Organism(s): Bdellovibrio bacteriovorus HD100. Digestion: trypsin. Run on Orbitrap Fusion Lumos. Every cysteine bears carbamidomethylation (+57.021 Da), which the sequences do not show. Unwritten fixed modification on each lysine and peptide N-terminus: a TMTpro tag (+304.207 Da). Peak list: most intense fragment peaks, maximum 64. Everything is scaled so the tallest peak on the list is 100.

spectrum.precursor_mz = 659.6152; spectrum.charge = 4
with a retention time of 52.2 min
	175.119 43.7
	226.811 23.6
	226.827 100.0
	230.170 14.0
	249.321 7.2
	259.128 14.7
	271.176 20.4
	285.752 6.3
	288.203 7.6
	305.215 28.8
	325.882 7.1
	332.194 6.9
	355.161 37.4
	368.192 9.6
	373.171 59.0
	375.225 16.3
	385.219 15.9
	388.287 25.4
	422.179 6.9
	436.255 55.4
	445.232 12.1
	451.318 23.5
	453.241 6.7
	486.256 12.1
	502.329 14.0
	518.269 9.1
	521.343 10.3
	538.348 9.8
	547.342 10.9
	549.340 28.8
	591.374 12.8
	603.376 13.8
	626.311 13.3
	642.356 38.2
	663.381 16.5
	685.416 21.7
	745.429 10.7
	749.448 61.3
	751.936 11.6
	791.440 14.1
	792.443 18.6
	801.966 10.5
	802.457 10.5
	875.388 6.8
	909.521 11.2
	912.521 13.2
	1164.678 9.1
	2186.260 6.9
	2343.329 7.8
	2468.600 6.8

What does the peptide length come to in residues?
15 residues.

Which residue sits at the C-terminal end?
Lysine (K)

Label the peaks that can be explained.
749.448: y4; 436.255: b1; 305.215: intact tag; 549.340: b2; 451.318: y1; 685.416: y7^2+; 792.443: y9-H2O^2+; 663.381: b3; 375.225: y4^2+; 791.440: b4; 591.374: y5^2+; 521.343: a2; 538.348: y2

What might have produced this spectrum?
MINQNETMTSKPNSK
Match confidence: firm, 99%
Other possibilities: n/a

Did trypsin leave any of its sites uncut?
Zero missed sites.

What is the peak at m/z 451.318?
The peak at m/z 451.318 comes from y1, that is, the last residue (K), charge 1+.

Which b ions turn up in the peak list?
b1, b2, b3 and b4.

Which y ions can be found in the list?
y1, y2, y4, y5 and y7.